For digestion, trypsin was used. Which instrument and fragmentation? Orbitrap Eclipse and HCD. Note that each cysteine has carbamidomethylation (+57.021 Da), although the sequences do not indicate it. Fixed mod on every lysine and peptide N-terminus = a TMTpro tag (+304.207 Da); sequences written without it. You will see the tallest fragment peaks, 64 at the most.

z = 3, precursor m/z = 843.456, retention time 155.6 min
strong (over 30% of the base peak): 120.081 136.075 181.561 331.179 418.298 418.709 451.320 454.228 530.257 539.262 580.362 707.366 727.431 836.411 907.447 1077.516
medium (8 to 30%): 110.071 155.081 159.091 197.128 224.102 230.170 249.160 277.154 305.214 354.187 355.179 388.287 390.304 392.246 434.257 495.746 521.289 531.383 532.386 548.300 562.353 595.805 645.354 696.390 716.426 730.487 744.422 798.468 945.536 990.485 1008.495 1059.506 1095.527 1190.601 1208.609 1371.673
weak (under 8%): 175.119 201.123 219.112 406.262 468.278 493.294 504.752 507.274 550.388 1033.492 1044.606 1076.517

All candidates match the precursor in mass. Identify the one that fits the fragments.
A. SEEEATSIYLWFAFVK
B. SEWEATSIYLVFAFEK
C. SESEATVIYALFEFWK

Option: B; peptide: SEWEATSIYLVFAFEK.

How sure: 0.99
Labelled peaks: 120.081 immonium F | 136.075 immonium Y | 159.091 immonium W | 201.123 internal SI | 219.112 internal FA | 249.160 internal IY-CO | 277.154 internal IY | 305.214 whole tag | 392.246 b1 | 451.320 y1 | 493.294 a2 | 521.289 b2 | 562.353 y2-H2O | 580.362 y2 | 707.366 b3 | 727.431 y3 | 798.468 y4 | 836.411 b4 | 907.447 b5 | 945.536 y5 | 990.485 b6-H2O | 1008.495 b6 | 1044.606 y6 | 1077.516 b7-H2O | 1095.527 b7 | 1190.601 b8-H2O | 1208.609 b8 | 1371.673 b9